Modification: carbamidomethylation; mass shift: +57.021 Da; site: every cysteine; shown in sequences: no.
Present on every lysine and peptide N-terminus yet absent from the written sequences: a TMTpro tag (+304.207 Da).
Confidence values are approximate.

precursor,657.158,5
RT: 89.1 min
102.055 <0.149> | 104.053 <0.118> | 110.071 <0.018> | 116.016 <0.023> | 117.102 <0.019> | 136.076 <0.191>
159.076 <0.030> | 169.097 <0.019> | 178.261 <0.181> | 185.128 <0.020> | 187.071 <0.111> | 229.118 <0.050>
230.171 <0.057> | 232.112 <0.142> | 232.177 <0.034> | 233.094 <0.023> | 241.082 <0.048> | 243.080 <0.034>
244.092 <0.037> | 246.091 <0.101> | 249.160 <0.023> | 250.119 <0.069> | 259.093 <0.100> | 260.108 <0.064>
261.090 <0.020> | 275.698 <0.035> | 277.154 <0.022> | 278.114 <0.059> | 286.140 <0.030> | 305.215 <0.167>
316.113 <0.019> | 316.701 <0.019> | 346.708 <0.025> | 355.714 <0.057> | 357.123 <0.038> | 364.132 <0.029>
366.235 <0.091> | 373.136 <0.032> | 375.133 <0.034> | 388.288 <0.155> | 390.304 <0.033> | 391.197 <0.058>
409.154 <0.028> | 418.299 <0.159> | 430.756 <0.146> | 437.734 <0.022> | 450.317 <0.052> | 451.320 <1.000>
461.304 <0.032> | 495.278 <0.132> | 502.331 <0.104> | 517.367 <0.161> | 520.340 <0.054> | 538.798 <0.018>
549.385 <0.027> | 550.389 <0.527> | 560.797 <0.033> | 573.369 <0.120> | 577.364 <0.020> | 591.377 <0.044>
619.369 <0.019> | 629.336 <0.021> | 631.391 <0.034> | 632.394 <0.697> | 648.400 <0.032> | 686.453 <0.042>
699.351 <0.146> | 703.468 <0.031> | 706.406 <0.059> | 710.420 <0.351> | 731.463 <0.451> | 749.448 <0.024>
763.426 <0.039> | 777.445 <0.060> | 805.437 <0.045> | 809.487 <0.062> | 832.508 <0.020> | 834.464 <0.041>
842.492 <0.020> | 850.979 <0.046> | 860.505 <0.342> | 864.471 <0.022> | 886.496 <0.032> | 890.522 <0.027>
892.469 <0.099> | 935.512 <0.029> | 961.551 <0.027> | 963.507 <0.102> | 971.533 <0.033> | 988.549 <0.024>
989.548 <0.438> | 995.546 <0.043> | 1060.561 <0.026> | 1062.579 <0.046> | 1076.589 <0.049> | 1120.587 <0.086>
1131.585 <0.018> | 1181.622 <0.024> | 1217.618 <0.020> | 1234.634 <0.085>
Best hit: LVDVEEMNYLASKGEGEVCVK
Confidence: high, 99%
Modified residues: only the fixed ones
Elemental formula: C125[13C]21H240N28[15N]6O45S2
Monoisotopic mass: 3280.7505 Da
Explained intensity: 78%
Bond coverage: 16 of 20
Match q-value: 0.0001
Source protein: Long-chain-fatty-acid--CoA ligase 1 (Acsl1, P41216)
Residues: 492-512
Ions assigned: 102.055 (imm E); 104.053 (imm M); 136.076 (imm Y); 159.076 (internal AS); 185.128 (internal LA); 187.071 (internal GE); 229.118 (internal VE); 232.112 (internal VC-CO); 233.094 (internal EM-CO); 241.082 (internal EE-H2O); 243.080 (internal EM-H2O); 244.092 (internal GEG); 246.091 (internal MN); 249.160 (internal YL-CO); 250.119 (internal NY-CO); 259.093 (internal EE); 260.108 (internal VC); 261.090 (internal EM); 275.698 (y2++); 277.154 (internal YL); 278.114 (internal NY); 286.140 (internal GEV); 305.215 (whole tag); 316.113 (internal EGE); 355.714 (y3++); 357.123 (internal EMN-H2O); 373.136 (internal GEGE); 375.133 (internal EMN); 390.304 (a1); 391.197 (internal NYL); 409.154 (internal MNY); 418.299 (b1); 451.320 (y1); 502.331 (internal SK-H2O); 517.367 (b2); 520.340 (internal SK); 550.389 (y2); 573.369 (internal ASK-H2O); 577.364 (internal SKG); 591.377 (internal ASK); 619.369 (internal KGE); 632.394 (b3); 648.400 (internal ASKG); 703.468 (a4); 706.406 (internal SKGE); 710.420 (y3); 731.463 (b4); 809.487 (y4); 832.508 (a5); 842.492 (b5-H2O); 850.979 (y10++); 860.505 (b5); 886.496 (y11++); 961.551 (a6); 971.533 (b6-H2O); 989.548 (b6); 995.546 (y6); 1120.587 (b7); 1181.622 (y8); 1234.634 (b8)

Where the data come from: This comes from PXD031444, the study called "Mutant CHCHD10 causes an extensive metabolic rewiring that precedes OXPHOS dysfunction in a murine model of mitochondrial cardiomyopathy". The sample was taken from Mus musculus. Sample conditions: material: heart. The proteins were cleaved with trypsin. Instrument = Orbitrap Fusion Lumos; fragmentation = HCD.